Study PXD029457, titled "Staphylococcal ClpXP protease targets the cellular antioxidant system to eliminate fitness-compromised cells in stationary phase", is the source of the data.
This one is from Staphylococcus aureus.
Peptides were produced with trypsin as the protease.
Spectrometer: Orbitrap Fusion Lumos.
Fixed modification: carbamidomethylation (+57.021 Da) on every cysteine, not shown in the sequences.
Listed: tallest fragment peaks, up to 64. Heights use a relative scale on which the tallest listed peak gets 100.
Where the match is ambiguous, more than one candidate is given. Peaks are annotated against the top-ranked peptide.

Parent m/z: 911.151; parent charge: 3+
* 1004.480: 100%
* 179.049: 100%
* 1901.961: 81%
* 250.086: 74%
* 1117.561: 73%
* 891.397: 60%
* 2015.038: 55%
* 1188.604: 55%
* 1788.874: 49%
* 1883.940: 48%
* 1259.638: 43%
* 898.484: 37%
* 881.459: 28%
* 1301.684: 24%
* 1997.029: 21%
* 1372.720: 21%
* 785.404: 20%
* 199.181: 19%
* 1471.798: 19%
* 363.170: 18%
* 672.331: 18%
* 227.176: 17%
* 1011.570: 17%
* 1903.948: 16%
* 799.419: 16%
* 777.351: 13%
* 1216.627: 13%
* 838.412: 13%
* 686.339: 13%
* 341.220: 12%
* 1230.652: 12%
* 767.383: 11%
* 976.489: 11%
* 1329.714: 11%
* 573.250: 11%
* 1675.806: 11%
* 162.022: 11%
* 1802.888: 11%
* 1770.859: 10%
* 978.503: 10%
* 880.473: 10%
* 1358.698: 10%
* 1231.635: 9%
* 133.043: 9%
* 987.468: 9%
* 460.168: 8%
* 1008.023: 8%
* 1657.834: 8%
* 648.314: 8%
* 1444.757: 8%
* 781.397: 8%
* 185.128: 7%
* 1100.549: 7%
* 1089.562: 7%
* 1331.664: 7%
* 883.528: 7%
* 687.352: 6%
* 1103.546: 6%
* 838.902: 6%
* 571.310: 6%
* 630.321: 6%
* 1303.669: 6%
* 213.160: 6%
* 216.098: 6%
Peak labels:
  179.049 y1
  250.086 y2
  363.170 y3
  227.176 b2
  341.220 b3
  571.310 b5
  686.339 b6
  799.419 b7
  898.484 b8
  1011.570 b9
  1901.961 b17
  2015.038 b18
  1008.023 b18²⁺
  880.473 b8-H2O
  881.459 b8-NH3
  1883.940 b17-H2O
  1997.029 b18-H2O
  199.181 a2
  185.128 internal LA
  213.160 internal LV
  216.098 internal NT
  460.168 internal NTED
  648.314 internal PGEHNL
  133.043 imm(C(cam))
Possible identities: {"IINTEDLVLPGEHNLENILAAVLAC": 0.99}
Modifications: only the fixed ones; Elemental formula: C120H199N31O39S; Theoretical neutral mass: 2730.4262 Da; Bonds covered: 12 of 24; Observed mass: 2730.431 Da; Order not shown by the fragments: T4-E5, P10-N17, L19-V22